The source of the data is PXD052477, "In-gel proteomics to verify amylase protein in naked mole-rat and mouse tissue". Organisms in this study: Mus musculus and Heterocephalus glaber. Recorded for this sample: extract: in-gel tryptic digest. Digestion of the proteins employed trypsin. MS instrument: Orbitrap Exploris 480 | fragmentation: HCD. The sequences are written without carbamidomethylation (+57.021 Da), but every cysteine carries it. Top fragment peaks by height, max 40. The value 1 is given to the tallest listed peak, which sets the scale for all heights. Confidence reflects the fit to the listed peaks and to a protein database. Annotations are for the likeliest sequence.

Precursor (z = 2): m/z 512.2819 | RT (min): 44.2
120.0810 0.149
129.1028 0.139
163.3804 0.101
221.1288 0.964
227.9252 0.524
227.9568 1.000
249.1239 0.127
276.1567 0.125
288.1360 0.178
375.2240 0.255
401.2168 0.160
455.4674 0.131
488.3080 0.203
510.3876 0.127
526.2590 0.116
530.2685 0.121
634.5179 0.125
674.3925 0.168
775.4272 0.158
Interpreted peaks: 276.1567: y2 +EK, 375.2240: y3 +V, 488.3080: y4 +L, 674.3925: y5 +W, 775.4272: y6 +T, 249.1239: b2 +TF, 129.1028: y1-H2O, 221.1288: a2, 288.1360: TW internal, 401.2168: TWL internal, 120.0810: F immonium
Rank 1: TFTWLVEK (confidence 0.99)
Theoretical neutral mass: 1022.5437 Da; Error: +5.4 ppm; Bond coverage: 5 of 7; Taxon: Heterocephalus glaber; Measured neutral mass: 1022.549 Da; Residues whose order the peaks leave open: T1-F2, E7-K8